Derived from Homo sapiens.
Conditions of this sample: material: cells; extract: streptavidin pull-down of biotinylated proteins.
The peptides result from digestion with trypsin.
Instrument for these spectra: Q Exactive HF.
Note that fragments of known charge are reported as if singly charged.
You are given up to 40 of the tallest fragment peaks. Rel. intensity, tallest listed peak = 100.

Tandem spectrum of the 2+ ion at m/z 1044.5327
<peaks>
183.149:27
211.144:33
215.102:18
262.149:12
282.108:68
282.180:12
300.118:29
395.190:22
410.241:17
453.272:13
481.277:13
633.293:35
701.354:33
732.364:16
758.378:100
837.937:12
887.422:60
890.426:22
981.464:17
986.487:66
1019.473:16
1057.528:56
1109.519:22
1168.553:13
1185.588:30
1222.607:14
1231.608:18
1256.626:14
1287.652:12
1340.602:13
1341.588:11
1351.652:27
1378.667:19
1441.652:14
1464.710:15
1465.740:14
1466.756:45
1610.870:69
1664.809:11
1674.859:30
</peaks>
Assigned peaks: 981.464 = y9 | 1109.519 = y10 | 1222.607 = y11 | 1351.652 = y12 | 1674.859 = y15 | 837.937 = y15^2+ | 300.118 = b3 | 1287.652 = y12-64 | 1610.870 = y15-64 | 282.108 = b3-18 | 395.190 = b4-18 | 453.272 = PLLE internal
Proposed sequence: DPSLPLLELQDIM[Oxidation]TSVSGR selected as M+1 (0.35)
Measured neutral mass: 2087.051 Da (M+1 peak)